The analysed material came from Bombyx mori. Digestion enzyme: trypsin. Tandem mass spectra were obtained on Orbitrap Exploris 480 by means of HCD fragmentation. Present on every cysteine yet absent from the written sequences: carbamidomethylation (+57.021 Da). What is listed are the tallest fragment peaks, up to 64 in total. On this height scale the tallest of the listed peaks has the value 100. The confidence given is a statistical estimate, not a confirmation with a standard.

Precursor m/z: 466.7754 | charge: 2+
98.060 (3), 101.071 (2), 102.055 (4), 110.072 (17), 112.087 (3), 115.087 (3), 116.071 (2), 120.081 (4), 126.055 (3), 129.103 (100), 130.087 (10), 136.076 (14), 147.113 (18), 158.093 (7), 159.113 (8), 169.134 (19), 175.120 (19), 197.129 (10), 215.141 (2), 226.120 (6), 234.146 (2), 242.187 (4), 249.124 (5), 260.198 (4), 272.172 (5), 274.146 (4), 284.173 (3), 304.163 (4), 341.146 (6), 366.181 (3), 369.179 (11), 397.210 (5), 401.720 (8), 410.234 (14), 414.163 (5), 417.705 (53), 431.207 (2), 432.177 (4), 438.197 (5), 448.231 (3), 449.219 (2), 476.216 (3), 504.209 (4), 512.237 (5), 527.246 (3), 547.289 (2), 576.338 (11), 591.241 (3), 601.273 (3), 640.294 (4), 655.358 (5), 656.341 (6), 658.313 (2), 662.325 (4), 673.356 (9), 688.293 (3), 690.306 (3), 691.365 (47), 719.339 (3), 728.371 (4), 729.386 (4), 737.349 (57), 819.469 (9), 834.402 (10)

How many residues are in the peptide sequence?
It contains 9 residues.

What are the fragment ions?
147.113 is y1+, 260.198 is y2+, 576.338 is y6+, 691.365 is y7+, 410.234 is y8++, 242.187 is b2+, 673.356 is b7+, 129.103 is y1-H2O+, 130.087 is y1-NH3+, 401.720 is y8-NH3++, 397.210 is b4-NH3+

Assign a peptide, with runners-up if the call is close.
LKDGTGTIK
How sure: high, 99%

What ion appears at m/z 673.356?
For m/z 673.356, the assignment is b7+: the first 7 residues (LKDGTGT), charge 1+.

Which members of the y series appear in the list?
y1, y2, y6, y7 and y8.